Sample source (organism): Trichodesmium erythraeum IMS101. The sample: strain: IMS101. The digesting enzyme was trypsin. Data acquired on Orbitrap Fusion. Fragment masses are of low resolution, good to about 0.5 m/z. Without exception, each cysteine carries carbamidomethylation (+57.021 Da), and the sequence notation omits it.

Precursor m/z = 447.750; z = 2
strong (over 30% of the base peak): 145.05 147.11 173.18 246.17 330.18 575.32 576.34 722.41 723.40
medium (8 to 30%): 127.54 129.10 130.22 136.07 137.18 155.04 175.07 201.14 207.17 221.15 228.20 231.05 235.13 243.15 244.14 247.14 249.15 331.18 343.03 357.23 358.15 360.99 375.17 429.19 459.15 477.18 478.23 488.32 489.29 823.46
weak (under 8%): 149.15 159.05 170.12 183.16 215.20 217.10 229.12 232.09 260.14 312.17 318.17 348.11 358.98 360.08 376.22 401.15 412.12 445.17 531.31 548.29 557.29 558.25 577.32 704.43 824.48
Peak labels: 147.11 y1; 246.17 y2; 375.17 y3; 488.32 y4; 575.32 y5; 722.41 y6; 823.46 y7; 173.18 b2; 129.10 y1-H2O; 228.20 y2-H2O; 357.23 y3-H2O; 557.29 y5-H2O; 558.25 y5-NH3; 704.43 y6-H2O; 155.04 b2-H2O; 145.05 a2; 376.22 y3 iso1; 489.29 y4 iso1; 576.34 y5 iso1; 723.40 y6 iso1; 824.48 y7 iso1
Candidate peptides:
- ATFSLEVK - 99%
Molecular formula: C41H67N9O13
Calculated monoisotopic mass: 893.4858 Da
Share of listed intensity explained: 52%
Bonds covered: 7 of 7
Species: Trichodesmium erythraeum
Precursor neutral mass: 893.485 Da
Order not shown by the fragments: none